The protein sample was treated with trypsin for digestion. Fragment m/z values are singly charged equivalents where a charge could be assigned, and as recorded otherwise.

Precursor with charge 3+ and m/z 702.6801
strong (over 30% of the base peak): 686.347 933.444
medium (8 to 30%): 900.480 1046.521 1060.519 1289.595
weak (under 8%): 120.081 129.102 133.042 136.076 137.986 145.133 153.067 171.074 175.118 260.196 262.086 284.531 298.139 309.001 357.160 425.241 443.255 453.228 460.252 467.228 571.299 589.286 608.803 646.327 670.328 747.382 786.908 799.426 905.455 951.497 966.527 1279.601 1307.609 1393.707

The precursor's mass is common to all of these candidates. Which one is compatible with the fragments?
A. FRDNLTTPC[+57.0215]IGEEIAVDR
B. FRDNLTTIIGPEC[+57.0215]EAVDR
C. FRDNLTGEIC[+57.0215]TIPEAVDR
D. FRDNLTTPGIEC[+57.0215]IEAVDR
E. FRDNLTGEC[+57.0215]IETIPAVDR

It's C: FRDNLTGEIC[+57.0215]TIPEAVDR.

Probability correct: 99%
Marked peaks: imm F 120.081; imm C(cam) 133.042; y1 175.118; int C[+57.0215]T 262.086; int PEA 298.139; y4 460.252; b8^2 467.228; y5 589.286; b5 646.327; y6 686.347; b6 747.382; y7 799.426; y8 900.480; a8 905.455; b8 933.444; b9 1046.521; y9 1060.519; b11-18 1289.595; b11 1307.609